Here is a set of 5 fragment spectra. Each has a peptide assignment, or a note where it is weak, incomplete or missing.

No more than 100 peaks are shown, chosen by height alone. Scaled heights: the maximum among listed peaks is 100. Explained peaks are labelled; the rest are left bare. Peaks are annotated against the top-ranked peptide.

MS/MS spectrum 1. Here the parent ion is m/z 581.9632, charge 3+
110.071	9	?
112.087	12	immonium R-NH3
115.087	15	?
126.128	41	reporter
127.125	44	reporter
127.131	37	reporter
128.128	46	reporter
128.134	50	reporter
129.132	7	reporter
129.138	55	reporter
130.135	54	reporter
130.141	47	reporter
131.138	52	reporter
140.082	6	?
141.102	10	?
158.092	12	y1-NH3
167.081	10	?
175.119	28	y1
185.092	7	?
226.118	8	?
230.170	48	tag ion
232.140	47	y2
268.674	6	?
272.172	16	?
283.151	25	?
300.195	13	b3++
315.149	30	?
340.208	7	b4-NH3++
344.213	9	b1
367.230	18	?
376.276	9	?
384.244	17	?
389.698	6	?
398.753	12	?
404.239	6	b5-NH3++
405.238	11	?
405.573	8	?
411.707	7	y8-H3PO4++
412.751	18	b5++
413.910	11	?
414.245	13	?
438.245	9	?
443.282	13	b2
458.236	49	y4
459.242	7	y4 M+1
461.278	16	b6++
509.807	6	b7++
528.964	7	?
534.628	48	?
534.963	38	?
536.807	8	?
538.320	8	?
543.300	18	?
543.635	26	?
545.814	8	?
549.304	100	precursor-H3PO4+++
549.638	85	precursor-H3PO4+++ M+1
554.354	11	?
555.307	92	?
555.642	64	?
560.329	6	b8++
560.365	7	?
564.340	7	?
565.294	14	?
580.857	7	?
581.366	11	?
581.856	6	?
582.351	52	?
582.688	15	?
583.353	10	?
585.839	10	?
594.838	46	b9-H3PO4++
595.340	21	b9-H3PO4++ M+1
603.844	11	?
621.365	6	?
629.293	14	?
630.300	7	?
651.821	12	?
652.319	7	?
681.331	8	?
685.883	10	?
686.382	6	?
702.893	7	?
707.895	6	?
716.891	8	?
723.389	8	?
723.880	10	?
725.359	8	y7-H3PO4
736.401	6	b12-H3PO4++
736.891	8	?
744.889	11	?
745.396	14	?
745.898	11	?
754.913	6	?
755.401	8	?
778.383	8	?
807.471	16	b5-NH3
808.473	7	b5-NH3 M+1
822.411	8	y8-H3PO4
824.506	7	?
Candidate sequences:
  (+229.16)-NVRPQPPTS(+79.97)PEGR | 0.98

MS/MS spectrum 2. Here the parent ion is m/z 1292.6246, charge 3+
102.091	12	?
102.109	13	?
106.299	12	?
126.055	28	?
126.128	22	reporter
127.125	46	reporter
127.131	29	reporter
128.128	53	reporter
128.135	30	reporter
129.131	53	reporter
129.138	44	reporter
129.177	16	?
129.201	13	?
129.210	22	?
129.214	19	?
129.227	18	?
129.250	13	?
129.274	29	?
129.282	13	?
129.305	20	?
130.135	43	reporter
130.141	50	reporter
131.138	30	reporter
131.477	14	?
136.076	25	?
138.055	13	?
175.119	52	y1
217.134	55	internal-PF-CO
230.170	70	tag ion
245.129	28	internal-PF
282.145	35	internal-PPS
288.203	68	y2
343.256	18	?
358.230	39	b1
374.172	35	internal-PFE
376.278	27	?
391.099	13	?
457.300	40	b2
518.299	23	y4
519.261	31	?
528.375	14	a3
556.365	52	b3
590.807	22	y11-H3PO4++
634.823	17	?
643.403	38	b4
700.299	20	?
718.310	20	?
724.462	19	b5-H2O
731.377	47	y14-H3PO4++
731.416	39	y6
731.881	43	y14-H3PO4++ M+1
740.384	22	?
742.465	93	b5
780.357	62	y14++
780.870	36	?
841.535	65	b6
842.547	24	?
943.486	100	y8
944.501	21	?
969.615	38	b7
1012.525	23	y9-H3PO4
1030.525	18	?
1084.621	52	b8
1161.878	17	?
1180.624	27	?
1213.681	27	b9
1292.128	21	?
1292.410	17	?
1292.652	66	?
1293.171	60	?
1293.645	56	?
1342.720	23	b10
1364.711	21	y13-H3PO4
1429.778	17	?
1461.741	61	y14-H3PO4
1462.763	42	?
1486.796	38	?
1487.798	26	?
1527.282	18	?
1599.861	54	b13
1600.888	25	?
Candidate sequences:
  (+229.16)-QVVSVVQDEESGLPFEAGSEPPSPAS(+79.97)PDNVTELR | 0.70
  (+229.16)-QVVSVVQDEESGLPFEAGSEPPS(+79.97)PASPDNVTELR | 0.30

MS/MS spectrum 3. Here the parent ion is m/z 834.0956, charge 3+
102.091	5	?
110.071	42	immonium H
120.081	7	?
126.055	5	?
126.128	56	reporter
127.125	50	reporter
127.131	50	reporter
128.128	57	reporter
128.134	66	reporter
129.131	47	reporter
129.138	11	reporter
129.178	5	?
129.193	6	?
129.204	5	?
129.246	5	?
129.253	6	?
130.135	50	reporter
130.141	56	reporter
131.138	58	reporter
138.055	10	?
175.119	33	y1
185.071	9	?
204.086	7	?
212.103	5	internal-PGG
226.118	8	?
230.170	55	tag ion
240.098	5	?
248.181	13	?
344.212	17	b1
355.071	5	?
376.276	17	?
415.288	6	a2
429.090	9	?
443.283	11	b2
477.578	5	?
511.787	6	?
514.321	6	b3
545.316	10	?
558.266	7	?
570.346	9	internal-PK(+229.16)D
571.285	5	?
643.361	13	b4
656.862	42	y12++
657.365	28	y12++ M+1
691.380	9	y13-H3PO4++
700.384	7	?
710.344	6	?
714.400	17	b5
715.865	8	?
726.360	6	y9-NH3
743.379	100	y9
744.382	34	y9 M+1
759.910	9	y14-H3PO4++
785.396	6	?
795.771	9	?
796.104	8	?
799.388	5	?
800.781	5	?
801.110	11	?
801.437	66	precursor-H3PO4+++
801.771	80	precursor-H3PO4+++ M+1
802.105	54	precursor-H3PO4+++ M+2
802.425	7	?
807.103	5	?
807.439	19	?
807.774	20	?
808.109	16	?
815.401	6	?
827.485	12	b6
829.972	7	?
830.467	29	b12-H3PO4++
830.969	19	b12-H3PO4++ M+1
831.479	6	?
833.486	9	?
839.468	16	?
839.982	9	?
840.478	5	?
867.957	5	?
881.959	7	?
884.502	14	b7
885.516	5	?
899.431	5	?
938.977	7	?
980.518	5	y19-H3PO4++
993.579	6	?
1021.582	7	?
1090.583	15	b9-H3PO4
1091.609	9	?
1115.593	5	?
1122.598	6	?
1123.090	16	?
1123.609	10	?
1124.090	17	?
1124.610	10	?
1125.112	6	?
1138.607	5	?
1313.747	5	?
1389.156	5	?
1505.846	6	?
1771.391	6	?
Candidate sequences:
  (+229.16)-NVAEALGHS(+79.97)PK(+229.16)DPGGGGGSVR | 0.99

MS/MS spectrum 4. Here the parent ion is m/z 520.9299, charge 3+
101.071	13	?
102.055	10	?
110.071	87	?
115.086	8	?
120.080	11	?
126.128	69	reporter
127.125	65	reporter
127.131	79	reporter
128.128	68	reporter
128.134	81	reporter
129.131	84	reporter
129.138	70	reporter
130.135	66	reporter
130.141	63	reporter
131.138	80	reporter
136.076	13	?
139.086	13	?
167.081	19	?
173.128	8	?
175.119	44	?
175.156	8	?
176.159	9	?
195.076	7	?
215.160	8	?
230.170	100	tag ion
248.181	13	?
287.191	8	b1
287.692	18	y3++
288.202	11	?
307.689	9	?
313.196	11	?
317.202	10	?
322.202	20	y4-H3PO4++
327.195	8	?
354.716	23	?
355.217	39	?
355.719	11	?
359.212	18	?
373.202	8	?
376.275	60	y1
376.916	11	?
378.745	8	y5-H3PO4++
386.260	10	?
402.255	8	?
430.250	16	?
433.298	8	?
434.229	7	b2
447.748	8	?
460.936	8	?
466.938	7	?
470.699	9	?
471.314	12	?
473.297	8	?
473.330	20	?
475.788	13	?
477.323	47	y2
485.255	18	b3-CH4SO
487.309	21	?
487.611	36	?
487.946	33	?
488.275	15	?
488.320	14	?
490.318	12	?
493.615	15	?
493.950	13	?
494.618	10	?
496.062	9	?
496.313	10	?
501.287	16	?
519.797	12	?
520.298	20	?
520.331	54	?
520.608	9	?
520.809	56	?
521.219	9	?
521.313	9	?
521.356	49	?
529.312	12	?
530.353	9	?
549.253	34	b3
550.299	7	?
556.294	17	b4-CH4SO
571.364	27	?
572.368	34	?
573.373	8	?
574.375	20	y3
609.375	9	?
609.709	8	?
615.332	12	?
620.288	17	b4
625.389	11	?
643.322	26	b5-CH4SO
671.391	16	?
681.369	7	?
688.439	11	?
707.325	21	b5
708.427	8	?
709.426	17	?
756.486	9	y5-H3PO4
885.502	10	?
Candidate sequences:
  (+229.16)-GM(+15.99)DASLS(+79.97)PTK(+229.16) | 0.99

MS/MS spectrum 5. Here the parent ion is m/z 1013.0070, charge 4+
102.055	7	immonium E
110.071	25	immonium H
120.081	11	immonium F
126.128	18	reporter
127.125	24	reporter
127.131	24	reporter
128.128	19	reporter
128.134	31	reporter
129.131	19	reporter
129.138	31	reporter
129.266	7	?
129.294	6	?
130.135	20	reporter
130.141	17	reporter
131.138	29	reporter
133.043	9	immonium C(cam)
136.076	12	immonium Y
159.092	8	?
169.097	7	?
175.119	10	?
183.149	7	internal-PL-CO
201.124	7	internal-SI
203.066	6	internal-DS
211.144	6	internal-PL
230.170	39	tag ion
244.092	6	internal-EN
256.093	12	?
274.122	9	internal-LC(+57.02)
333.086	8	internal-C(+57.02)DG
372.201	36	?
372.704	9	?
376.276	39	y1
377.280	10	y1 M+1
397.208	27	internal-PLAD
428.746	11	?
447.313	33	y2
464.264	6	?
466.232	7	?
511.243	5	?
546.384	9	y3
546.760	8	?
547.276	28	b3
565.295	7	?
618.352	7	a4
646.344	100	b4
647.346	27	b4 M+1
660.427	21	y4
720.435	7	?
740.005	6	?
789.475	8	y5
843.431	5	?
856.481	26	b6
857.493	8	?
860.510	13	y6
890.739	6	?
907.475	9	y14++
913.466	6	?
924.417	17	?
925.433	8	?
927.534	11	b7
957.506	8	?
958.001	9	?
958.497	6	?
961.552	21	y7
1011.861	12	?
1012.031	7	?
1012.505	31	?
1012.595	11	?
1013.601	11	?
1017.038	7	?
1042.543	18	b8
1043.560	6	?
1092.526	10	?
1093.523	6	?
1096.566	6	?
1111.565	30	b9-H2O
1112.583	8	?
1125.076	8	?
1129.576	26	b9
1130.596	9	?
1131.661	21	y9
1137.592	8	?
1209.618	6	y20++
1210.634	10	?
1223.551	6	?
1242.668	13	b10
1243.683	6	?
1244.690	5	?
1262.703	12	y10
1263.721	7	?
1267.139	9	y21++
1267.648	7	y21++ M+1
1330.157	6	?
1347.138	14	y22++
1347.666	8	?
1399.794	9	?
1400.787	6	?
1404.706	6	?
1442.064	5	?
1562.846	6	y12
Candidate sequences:
  (+229.16)-MGEVPLADSILC(+57.02)DGLTDAFHNYHMGITAENVAK(+229.16) via the M+1 peak | 0.90

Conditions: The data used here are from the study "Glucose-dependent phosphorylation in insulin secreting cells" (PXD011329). Species: Rattus norvegicus. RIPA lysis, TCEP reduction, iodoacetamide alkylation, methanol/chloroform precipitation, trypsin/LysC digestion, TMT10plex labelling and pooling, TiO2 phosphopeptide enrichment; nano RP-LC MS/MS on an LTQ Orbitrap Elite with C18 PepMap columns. Proteins were proteolysed with trypsin. Acquisition was done on LTQ Orbitrap Elite.